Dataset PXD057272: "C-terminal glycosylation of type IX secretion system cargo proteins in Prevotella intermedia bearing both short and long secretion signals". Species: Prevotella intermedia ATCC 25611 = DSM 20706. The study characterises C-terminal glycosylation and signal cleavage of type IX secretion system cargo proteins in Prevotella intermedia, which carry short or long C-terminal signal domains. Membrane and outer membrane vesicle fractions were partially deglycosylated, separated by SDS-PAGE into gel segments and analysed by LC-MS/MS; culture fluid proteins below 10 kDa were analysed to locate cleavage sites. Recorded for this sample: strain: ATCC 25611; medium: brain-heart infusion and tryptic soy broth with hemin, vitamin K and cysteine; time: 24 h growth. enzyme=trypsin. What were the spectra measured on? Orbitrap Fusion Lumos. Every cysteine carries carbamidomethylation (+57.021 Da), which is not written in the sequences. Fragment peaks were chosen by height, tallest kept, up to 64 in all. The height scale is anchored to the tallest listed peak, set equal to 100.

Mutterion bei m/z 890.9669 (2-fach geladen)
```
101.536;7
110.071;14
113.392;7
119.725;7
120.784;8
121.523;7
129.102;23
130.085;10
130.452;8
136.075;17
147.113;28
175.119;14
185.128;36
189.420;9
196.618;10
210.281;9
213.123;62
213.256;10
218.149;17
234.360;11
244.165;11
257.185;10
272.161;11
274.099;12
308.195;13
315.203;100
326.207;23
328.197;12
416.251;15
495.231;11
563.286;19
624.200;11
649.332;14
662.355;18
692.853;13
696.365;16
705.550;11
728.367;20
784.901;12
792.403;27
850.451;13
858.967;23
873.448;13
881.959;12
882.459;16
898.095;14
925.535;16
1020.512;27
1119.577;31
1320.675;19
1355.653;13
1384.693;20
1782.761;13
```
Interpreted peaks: 110.071 -> H immonium, 129.102 -> y1-18, 130.085 -> y1-17, 147.113 -> y1, 185.128 -> a2, 213.123 -> b2, 218.149 -> y2, 272.161 -> int LAS, 308.195 -> b3-18, 315.203 -> y3, 326.207 -> b3, 416.251 -> y4, 563.286 -> y5, 649.332 -> y12^2, 662.355 -> y6, 692.853 -> y13^2, 696.365 -> y14-64^2, 728.367 -> y14^2, 784.901 -> y15^2, 792.403 -> b8, 858.967 -> precursor-64^2, 881.959 -> precursor-18^2, 882.459 -> precursor-17^2, 925.535 -> y9-64, 1020.512 -> b10, 1119.577 -> b11, 1384.693 -> y13
Best candidate: [+42.0106]-GLLASGNHVEVVM[+15.9949]TPAK
P(correct): 0.80
Other contenders: n/a
Measured neutral mass: 1779.919 Da